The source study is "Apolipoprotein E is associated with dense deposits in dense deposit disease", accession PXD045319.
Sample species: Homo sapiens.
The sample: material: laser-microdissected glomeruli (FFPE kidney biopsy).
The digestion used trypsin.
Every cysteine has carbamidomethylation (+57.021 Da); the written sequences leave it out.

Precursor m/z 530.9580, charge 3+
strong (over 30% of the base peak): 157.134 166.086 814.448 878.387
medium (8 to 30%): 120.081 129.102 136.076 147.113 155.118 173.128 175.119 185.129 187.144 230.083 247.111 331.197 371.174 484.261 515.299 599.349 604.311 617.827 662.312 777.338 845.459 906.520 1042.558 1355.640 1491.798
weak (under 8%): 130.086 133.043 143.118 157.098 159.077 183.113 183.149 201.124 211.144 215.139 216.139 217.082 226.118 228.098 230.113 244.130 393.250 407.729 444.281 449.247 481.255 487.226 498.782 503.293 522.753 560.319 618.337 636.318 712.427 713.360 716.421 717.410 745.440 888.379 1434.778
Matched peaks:
y1 +K	147.113
y7	599.349
y8 +L	712.427
y10 +GH	906.520
y11^2+ +V	503.293
y12^2+ +N	560.319
y13^2+ +D	617.827
y15 +SL	1434.778
y16 +G	1491.798
b2 +VG	157.098
b3 +S	244.130
y1-NH3	130.086
b3-H2O	226.118
a2	129.102
Hits:
- VGSLDNVGHLPAGGAVK, confident, 99%
Mods: none
Molecular formula: C69H115N21O22
Precursor mass error: -0.2 ppm
Matched intensity: 15%
Backbone bonds with an ion: 10 of 16
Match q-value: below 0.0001
Protein match: Microtubule-associated protein 4 (MAP4, P27816)
Measured neutral mass: 1589.852 Da
Residues whose order the peaks leave open: G8-H9, P11-V16